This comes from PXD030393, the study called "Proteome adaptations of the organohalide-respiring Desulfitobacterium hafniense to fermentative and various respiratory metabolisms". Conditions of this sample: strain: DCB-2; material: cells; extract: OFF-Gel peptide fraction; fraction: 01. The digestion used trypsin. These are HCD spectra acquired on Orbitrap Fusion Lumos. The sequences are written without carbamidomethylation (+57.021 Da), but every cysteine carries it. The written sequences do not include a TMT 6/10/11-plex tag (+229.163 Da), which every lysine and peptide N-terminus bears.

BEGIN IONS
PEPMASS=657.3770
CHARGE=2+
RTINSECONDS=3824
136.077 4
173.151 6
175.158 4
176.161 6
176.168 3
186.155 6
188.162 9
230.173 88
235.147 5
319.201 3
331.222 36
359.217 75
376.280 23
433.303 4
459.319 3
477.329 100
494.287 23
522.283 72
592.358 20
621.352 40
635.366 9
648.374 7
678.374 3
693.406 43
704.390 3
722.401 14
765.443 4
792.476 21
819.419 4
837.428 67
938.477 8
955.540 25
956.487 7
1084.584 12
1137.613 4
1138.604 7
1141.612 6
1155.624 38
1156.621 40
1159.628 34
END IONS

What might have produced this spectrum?
EYVTDTK [almost certain]

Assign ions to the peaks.
- y2, 477.329
- tag ion, 230.173
- b1, 359.217
- b2, 522.283
- b5, 837.428
- y4, 693.406
- b3, 621.352
- a1, 331.222
- y6, 955.540
- y1, 376.280
- a2, 494.287
- y5, 792.476
- y3, 592.358
- b4, 722.401
- b6, 938.477
- p-H2O²⁺, 648.374
- Y immonium, 136.077
- b5-H2O, 819.419
- y2-H2O, 459.319
- b4-H2O, 704.390

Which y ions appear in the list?
y1, y2, y3, y4, y5 and y6.

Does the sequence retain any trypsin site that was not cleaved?
There are none.

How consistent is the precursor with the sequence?
We calculate m/z 657.3713, so the error is +8.7 ppm.